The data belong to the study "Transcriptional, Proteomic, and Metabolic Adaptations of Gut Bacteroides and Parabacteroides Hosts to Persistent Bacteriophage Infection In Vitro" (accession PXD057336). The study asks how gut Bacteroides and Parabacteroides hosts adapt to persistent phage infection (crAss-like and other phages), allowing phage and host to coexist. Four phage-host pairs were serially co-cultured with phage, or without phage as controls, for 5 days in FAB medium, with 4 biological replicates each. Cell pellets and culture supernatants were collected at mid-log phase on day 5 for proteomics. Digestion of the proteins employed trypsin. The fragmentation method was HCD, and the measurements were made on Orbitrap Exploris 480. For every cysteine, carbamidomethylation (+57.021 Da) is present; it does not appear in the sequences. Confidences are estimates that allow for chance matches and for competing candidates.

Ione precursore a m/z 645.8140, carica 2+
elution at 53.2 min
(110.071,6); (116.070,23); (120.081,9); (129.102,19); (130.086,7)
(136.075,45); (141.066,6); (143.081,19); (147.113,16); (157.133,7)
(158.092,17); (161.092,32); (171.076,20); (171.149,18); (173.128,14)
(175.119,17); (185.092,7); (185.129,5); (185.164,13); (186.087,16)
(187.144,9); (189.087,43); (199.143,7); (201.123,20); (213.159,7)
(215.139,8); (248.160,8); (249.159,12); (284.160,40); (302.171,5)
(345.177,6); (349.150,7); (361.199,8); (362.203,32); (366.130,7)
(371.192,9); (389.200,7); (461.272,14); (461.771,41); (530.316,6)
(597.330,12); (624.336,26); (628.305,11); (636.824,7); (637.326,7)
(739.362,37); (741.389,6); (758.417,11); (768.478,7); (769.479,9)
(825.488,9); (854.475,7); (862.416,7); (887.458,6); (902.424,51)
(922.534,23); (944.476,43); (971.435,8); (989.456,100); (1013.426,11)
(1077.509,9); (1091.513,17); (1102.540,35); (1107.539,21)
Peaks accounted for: 129.102 (y1-H2O), 130.086 (y1-NH3), 136.075 (immonium Y), 147.113 (y1), 161.092 (a2), 171.076 (b2-H2O), 173.128 (internal LS-CO), 187.144 (internal TL-CO), 189.087 (b2), 201.123 (internal LS), 215.139 (internal TL), 248.160 (y2), 284.160 (b3-H2O), 302.171 (b3), 345.177 (y3-NH3), 362.203 (y3), 366.130 (internal SYD), 371.192 (b4-H2O), 389.200 (b4), 461.272 (y4), 624.336 (y5), 739.362 (y6), 902.424 (y7), 989.456 (y8), 1102.540 (y9)
Possible peptides:
1. STLSYDYVNTK (99%)
Error: -0.4 ppm | Matched intensity: 56%
Probable second peptide in the scan: NAYGEIDNLQR, charge 2, m/z 646.81; its peaks: 175.119 (y1), 186.087 (b2), 349.150 (b3), 758.417 (y6), 887.458 (y7), 944.476 (y8), 1107.539 (y9)